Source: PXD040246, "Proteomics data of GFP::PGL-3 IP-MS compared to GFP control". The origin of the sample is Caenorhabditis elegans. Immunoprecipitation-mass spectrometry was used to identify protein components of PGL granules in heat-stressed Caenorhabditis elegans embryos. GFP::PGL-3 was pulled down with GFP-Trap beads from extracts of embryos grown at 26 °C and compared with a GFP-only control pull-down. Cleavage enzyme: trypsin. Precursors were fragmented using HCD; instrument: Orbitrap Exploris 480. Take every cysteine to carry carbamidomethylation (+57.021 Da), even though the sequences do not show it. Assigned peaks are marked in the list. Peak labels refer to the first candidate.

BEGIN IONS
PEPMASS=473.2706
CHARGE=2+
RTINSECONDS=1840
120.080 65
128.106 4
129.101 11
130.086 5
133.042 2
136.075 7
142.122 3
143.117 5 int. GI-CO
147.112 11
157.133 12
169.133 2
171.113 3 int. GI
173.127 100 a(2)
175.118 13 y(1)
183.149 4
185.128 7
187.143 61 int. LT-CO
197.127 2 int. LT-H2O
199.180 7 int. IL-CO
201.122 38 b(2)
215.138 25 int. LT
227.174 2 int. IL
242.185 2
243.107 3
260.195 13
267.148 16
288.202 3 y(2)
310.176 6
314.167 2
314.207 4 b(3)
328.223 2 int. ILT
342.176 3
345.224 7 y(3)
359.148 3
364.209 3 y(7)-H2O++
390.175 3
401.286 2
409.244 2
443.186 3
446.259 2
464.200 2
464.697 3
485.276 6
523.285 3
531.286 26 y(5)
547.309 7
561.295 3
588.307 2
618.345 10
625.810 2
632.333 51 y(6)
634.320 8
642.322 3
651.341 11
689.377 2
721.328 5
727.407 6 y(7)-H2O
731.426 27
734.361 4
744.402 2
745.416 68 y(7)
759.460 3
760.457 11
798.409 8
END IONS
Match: SILTGEGIR
Certainty: near certain
Theoretical neutral mass: 944.5291 Da
Precursor mass error: -2.6 ppm
Backbone bonds with an ion: 6 of 8
Species: Caenorhabditis elegans